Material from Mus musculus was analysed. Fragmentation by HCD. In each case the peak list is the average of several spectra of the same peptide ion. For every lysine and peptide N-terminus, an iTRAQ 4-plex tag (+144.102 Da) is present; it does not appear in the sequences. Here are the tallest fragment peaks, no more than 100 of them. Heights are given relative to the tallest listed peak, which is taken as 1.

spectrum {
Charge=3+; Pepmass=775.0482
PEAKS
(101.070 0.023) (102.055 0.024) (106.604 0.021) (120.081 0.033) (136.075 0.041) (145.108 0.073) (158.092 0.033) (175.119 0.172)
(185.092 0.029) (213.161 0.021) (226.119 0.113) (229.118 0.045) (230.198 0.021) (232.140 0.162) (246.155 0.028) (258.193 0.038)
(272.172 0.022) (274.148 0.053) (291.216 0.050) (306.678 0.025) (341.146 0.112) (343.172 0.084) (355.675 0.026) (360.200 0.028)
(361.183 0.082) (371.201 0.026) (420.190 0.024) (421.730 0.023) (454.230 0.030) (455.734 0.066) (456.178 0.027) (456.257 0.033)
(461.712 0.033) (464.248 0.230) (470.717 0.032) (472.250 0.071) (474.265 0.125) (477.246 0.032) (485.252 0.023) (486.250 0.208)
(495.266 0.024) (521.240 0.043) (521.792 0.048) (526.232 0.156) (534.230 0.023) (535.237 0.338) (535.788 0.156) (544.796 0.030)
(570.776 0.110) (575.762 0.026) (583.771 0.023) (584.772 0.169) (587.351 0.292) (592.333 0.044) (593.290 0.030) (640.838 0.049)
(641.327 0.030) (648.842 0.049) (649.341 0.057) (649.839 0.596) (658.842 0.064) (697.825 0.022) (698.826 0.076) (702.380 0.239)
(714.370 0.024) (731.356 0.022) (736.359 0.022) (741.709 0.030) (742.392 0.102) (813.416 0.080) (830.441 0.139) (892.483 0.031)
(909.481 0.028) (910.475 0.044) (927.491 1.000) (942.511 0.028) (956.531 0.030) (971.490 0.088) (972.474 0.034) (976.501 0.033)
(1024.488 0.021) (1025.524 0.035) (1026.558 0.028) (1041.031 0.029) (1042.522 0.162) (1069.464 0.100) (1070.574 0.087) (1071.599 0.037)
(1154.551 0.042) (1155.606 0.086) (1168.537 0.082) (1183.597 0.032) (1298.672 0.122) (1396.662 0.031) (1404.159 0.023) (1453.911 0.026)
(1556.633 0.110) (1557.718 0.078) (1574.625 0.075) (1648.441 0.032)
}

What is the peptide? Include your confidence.
ES[Phospho]IRETEVIDPQDLLEGR
Est. probability: 99%
Next best: n/a

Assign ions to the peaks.
927.491 y8, 649.839 b10-H3PO4++, 535.237 b7++, 587.351 y5, 702.380 y6, 464.248 y8++, 486.250 b7-H3PO4++, 175.119 y1, 584.772 b8++, 1042.522 y9, 232.140 y2, 526.232 a3, 535.788 b8-H3PO4++, 830.441 y7, 474.265 y4, 1298.672 b10-H3PO4, 226.119 int PQ, 341.146 int DPQ, 742.392 precursor-H3PO4+++, 1069.464 b7, 971.490 b7-H3PO4, 1070.574 b8-H3PO4, 1155.606 y10, 343.172 b2-H3PO4, 361.183 y3, 1168.537 b8, 813.416 y7-NH3, 698.826 b10++, 145.108 intact tag, 455.734 y8-NH3++, 274.148 b1, 229.118 int EV, 910.475 y8-NH3, 592.333 b9-H3PO4++, 461.712 b6-H2O++, 158.092 y1-NH3, 976.501 y17-H3PO4++, 456.257 b3-H3PO4, 470.717 b6++, 1396.662 b10, 641.327 b9++, 454.230 int IDPQ, 246.155 a1, 909.481 y8-H2O, 456.178 int DPQD, 355.675 b4++, 575.762 b8-H2O++, 371.201 b5-H3PO4++, 306.678 b4-H3PO4++, 420.190 b5++, 102.055 imm E, 101.070 imm Q, 421.730 b6-H3PO4++, 1024.488 y9-H2O, 213.161 int VI

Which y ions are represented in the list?
y1, y2, y3, y4, y5, y6, y7, y8, y9 and y10.

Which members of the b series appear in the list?
b1, b4, b5, b6, b7, b8, b9 and b10.